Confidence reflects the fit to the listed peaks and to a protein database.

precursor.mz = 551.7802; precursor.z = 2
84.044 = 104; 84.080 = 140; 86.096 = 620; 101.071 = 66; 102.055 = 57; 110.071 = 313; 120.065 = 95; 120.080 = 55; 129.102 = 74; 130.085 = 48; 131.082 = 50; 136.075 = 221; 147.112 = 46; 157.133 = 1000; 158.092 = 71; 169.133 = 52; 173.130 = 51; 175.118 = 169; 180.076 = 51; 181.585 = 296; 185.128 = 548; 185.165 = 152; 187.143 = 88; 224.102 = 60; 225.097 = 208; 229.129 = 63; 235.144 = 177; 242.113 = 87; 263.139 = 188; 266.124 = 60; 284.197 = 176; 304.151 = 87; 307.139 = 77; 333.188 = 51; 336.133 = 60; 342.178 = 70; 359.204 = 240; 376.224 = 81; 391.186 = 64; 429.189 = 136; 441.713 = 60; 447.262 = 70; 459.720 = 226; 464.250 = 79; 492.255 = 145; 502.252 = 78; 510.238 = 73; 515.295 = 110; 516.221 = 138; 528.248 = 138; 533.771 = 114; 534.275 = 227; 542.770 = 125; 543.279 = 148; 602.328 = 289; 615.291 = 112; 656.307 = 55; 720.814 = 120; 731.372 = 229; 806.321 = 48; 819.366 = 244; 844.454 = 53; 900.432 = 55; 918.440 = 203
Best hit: ALVYQHSPST 99%
Modified residues: none
Formula: C49H75N13O16
Monoisotopic mass: 1101.5455 Da
Explained intensity: 60%
Bond coverage: 7 of 9
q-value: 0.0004
Taxon: Homo sapiens
Neutral mass: 1101.546 Da
Order not fixed by the main ion series: A1-L2, P8-S9
Fragment ions: 84.044 -> imm. Q-NH3; 86.096 -> imm. L/I; 101.071 -> imm. Q; 102.055 -> y1-H2O; 110.071 -> imm. H; 120.065 -> y1; 136.075 -> imm. Y; 157.133 -> a2; 185.128 -> b2; 225.097 -> int(HS); 235.144 -> int(VY-CO); 263.139 -> int(VY); 266.124 -> int(QH); 284.197 -> b3; 304.151 -> y3; 376.224 -> int(LVY); 391.186 -> y4; 429.189 -> int(YQH); 447.262 -> b4; 459.720 -> y8²⁺; 492.255 -> b9²⁺; 510.238 -> y5-H2O; 516.221 -> int(YQHS); 528.248 -> y5; 542.770 -> precursor-H2O²⁺; 656.307 -> y6; 819.366 -> y7; 900.432 -> y8-H2O; 918.440 -> y8

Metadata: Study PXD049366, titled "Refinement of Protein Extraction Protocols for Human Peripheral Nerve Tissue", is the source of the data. Source species: Homo sapiens. Sample details: material: sural nerve tissue, fresh frozen; extract: RIPA buffer then 8 M urea, Bullet Blender; dose: 10000 µg tissue. Digestion was done with trypsin. Acquisition details: instrument Orbitrap Eclipse, fragmentation HCD.